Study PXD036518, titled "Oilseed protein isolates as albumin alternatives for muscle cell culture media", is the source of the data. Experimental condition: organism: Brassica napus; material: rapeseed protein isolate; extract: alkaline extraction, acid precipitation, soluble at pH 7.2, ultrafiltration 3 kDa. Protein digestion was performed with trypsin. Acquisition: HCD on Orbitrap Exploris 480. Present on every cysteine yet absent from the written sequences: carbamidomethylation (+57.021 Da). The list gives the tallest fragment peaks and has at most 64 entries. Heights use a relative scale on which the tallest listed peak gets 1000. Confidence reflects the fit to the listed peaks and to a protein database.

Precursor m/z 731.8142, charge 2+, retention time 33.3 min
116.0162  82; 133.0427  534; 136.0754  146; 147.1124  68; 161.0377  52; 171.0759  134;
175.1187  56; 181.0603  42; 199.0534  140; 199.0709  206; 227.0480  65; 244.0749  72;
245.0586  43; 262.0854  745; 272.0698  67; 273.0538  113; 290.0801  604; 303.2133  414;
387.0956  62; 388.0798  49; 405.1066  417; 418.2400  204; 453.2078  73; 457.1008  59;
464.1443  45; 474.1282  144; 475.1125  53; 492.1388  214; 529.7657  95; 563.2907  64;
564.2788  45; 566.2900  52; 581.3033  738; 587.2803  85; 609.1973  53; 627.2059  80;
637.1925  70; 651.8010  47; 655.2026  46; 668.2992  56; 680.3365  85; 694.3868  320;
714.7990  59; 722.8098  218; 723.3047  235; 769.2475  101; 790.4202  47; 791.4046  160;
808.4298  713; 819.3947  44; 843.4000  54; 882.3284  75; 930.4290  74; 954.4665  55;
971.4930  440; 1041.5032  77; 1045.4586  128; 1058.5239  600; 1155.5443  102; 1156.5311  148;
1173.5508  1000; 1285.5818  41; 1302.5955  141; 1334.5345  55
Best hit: CEDSYNIYDRK, probability 99%
Formula: C61H91N17O23S | Monoisotopic mass: 1461.6194 Da | Explained intensity: 83% | Bond coverage: 10 of 10 | Order not fixed by the main ion series: none
Fragment matches: 1173.5508 y9, 262.0854 a2, 581.3033 y4, 808.4298 y6, 290.0801 b2, 1058.5239 y8, 133.0427 a1, 971.4930 y7, 405.1066 b3, 303.2133 y2, 694.3868 y5, 723.3047 precursor-NH3 2+, 722.8098 precursor-H2O 2+, 492.1388 b4, 418.2400 y3, 791.4046 y6-NH3, 1156.5311 y9-NH3, 136.0754 immonium Y, 474.1282 b4-H2O, 1302.5955 y10, 1155.5443 y9-H2O, 769.2475 b6, 529.7657 y8 2+, 587.2803 y9 2+, 627.2059 a5, 1041.5032 y8-NH3, 882.3284 b7, 637.1925 b5-H2O, 147.1124 y1, 272.0698 b2-H2O, 563.2907 y4-H2O, 387.0956 b3-H2O, 954.4665 y7-NH3, 651.8010 y10 2+, 790.4202 y6-H2O, 655.2026 b5, 564.2788 y4-NH3, 464.1443 a4